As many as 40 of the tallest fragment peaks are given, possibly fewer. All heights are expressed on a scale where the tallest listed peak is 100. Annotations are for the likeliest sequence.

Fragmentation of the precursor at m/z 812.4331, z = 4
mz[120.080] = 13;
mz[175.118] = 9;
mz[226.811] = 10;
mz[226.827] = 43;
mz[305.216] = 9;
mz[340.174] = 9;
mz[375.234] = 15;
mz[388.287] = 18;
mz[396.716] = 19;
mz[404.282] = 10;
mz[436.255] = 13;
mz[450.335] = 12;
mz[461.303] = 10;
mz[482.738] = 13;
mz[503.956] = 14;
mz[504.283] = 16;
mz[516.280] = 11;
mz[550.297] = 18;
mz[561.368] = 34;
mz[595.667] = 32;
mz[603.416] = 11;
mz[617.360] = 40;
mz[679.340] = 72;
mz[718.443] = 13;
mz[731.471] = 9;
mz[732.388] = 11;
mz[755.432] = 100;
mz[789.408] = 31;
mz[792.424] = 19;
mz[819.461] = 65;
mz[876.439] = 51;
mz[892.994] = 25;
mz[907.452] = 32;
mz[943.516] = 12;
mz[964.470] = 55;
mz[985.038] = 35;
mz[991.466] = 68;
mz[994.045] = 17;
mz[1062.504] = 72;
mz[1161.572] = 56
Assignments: 175.118 = y1 | 375.234 = y3 | 617.360 = y5 | 732.388 = y6 | 789.408 = y7 | 876.439 = y8 | 991.466 = y9 | 1062.504 = y10 | 1161.572 = y11 | 436.255 = b1 | 550.297 = b2 | 679.340 = b3 | 792.424 = b4 | 907.452 = b5 | 964.470 = b6 | 755.432 = b8 2+ | 819.461 = b9 2+ | 892.994 = b10 2+ | 943.516 = b11 2+ | 994.045 = b12 2+ | 985.038 = b12-H2O 2+ | 561.368 = K(tmtpro)Q internal | 603.416 = GIK(tmtpro) internal | 718.443 = DGIK(tmtpro) internal | 731.471 = GIK(tmtpro)Q internal | 120.080 = immonium F | 305.216 = intact tag
Candidates:
1. (tmtpro)-MNELDGIK(tmtpro)QFTTVVADSGDIESIR (99%)
Mods: a TMTpro tag on the N-terminus and a TMTpro tag on K8
Mass error: -2.0 ppm
Share of listed intensity explained: 81%
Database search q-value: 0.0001
Residues the ladder does not order: I7-K8, I20-E21, S22-I23

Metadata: Digestion of the proteins employed trypsin. The experiment used Orbitrap Fusion Lumos as its mass spectrometer.